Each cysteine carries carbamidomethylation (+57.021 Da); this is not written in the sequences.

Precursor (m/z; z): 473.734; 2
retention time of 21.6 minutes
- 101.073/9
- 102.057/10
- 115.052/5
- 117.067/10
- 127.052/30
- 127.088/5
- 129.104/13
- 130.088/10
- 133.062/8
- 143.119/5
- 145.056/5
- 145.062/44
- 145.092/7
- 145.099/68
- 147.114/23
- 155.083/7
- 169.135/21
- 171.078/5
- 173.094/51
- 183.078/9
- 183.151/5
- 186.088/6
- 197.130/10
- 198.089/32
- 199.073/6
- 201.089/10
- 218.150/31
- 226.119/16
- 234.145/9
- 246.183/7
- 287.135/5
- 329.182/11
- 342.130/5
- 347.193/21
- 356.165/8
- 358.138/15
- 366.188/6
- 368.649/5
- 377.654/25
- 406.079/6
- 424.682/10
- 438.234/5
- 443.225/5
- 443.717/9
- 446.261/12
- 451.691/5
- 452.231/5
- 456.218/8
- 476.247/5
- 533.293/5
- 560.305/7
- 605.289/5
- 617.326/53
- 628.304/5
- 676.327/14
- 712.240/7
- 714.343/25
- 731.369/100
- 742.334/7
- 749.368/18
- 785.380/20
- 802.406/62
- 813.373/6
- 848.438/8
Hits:
1) (carb)-TANGNVEAK | very strong, 99%
Modifications: carbamylation on the N-terminus
Assigned peaks:
- y7, 731.369
- y8, 802.406
- y6, 617.326
- internal EA-CO, 173.094
- b1, 145.062
- b2-H2O, 198.089
- y2, 218.150
- y7-NH3, 714.343
- y1, 147.114
- y3, 347.193
- y8-NH3, 785.380
- y1-H2O, 129.104
- y4, 446.261
- y3-H2O, 329.182
- E immonium, 102.057
- y1-NH3, 130.088
- a1, 117.067
- internal EA, 201.089
- internal EA-H2O, 183.078
- y5, 560.305
- internal AN, 186.088
- y7++, 366.188

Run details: The sample was obtained from Homo sapiens. Sample conditions: material: cells; strain: 143B.TK- and its rho0 derivative (mixed); method: SILAC labelling, Q Exactive; silac mix: rho0 cells versus parental 143B.TK- cells. Digestion of the proteins employed trypsin. Precursor fragmentation: HCD.